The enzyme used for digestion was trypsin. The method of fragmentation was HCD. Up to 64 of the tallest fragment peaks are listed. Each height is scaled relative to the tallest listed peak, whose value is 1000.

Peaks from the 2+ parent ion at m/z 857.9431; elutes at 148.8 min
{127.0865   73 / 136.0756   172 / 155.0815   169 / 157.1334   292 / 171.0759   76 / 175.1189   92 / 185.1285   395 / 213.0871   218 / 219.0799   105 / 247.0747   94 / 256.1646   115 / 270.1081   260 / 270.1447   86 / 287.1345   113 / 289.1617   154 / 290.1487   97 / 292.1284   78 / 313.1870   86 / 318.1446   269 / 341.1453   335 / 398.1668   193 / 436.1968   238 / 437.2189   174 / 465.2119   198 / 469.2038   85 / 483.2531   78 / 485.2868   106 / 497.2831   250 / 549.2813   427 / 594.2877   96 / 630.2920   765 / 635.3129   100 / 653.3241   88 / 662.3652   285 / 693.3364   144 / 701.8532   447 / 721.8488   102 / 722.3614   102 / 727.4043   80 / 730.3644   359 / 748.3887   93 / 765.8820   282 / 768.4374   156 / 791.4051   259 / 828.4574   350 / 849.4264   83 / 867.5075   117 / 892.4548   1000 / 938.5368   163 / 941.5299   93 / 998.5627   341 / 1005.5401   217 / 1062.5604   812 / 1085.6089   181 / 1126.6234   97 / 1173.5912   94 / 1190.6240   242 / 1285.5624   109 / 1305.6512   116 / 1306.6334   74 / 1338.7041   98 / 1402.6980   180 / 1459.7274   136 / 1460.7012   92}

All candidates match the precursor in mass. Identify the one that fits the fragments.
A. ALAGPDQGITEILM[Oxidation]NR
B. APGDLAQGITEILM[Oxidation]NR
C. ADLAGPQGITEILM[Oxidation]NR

Choose A, ALAGPDQGITEILM[Oxidation]NR. Matches among the b and y ions: 20 for A, 12 for B and 11 for C.

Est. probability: 0.99
Ion assignments: {"175.1189": "y1", "289.1617": "y2", "436.1968": "y3", "549.2813": "y4", "662.3652": "y5", "791.4051": "y6", "892.4548": "y7", "1005.5401": "y8", "1062.5604": "y9", "1190.6240": "y10", "1305.6512": "y11", "1402.6980": "y12", "701.8532": "y12^2+", "1459.7274": "y13", "730.3644": "y13^2+", "765.8820": "y14^2+", "185.1285": "b2", "256.1646": "b3", "313.1870": "b4", "653.3241": "b7", "727.4043": "y6-CH4SO", "828.4574": "y7-CH4SO", "998.5627": "y9-CH4SO", "1126.6234": "y10-CH4SO", "1173.5912": "y10-NH3", "1338.7041": "y12-CH4SO", "693.3364": "y12-NH3^2+", "721.8488": "y13-NH3^2+", "635.3129": "b7-H2O", "157.1334": "a2", "849.4264": "p-NH3^2+", "127.0865": "internal-GP-CO", "155.0815": "internal-GP", "213.0871": "internal-PD", "270.1081": "internal-GPD", "341.1453": "internal-PDQ", "398.1668": "internal-GPDQ"}